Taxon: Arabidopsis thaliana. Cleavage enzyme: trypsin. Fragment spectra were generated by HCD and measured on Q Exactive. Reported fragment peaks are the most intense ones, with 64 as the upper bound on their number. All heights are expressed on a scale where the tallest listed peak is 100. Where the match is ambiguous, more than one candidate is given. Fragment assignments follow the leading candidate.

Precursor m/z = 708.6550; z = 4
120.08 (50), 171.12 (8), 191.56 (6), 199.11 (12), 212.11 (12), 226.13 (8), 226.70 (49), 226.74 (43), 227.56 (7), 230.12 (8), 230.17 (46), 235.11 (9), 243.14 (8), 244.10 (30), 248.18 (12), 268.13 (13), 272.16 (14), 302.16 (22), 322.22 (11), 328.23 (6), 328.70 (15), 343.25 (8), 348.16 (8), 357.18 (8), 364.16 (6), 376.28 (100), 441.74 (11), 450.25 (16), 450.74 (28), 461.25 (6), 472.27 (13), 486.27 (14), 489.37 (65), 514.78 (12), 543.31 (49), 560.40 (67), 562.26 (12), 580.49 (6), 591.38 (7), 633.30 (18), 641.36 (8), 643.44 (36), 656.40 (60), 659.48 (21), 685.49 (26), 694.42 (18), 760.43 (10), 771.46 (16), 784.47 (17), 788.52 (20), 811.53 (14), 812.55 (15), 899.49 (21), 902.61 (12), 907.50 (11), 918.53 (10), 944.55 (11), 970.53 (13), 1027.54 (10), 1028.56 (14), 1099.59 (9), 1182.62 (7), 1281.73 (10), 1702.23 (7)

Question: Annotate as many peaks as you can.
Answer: 376.28 (y1+), 489.37 (y2+), 560.40 (y3+), 659.48 (y4+), 788.52 (y5+), 472.27 (b2+), 543.31 (b3+), 656.40 (b4+), 784.47 (b5+), 899.49 (b6+), 970.53 (b7+), 1027.54 (b8+), 1182.62 (b10-NH3+), 944.55 (prec+++), 171.12 (internal VA), 199.11 (internal PT), 212.11 (internal GAT-H2O), 230.12 (internal GAT), 235.11 (internal SF), 243.14 (internal LE), 244.10 (internal QD), 272.16 (internal ATV), 348.16 (internal FEA), 357.18 (internal LQD), 364.16 (internal SFE), 461.25 (internal FEAL), 562.26 (internal PTSFE), 633.30 (internal PTSFEA), 120.08 (imm(F)), 230.17 (whole tag)

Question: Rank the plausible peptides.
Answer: (+229.16)-NQALQDAGATVPTSFEALEVAIK(+229.16), probability 99%

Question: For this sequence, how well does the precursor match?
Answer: Error in ppm: +15.1 (calculated m/z 708.6443).

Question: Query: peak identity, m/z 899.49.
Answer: m/z 899.49 is labelled b6+, which refers to the first 6 residues (NQALQD), charge 1+.

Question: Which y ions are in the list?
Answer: y1, y2, y3, y4 and y5.

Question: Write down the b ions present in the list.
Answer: b2, b3, b4, b5, b6, b7 and b8.